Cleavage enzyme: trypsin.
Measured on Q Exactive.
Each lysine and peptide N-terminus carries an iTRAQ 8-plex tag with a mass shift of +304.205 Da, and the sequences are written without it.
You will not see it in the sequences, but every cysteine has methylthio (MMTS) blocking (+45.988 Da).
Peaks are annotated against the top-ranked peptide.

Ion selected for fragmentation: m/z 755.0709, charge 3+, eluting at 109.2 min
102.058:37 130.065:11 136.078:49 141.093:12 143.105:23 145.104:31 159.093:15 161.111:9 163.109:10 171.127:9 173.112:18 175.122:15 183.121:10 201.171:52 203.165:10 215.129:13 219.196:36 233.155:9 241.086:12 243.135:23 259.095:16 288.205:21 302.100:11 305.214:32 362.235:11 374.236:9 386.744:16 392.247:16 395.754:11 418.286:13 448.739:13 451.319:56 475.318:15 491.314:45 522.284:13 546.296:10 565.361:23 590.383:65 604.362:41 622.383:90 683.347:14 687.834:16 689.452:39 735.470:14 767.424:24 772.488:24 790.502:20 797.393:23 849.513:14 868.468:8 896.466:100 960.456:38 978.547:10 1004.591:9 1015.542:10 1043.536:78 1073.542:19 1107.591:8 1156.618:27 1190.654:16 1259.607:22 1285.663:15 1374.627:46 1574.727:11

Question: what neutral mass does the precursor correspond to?
2262.191 Da, obtained as 3 × (m/z − 1.00728).

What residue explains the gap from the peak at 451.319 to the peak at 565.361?
Gap 114.042: asparagine (N), residue mass 114.043.

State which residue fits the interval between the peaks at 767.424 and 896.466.
Peak-to-peak difference 129.042; matches glutamate (E), residue mass 129.043.

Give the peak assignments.
451.32 [y1 +K] | 565.36 [y2 +N] | 622.38 [y3 +G] | 735.47 [y4 +L] | 849.51 [y5 +N] | 978.55 [y6 +E] | 1107.59 [y7 +E] | 362.24 [b1 +G] | 475.32 [b2 +I] | 604.36 [b3 +E] | 767.42 [b4 +Y] | 896.47 [b5 +E] | 1043.54 [b6 +F] | 1156.62 [b7 +L] | 1285.66 [b8 +E] | 868.47 [a5] | 1015.54 [a6] | 136.08 [Y immonium] | 305.21 [intact tag]

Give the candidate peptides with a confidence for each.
{"GIEYEFLEENLGNK": "99%"}

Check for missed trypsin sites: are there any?
The peptide contains none.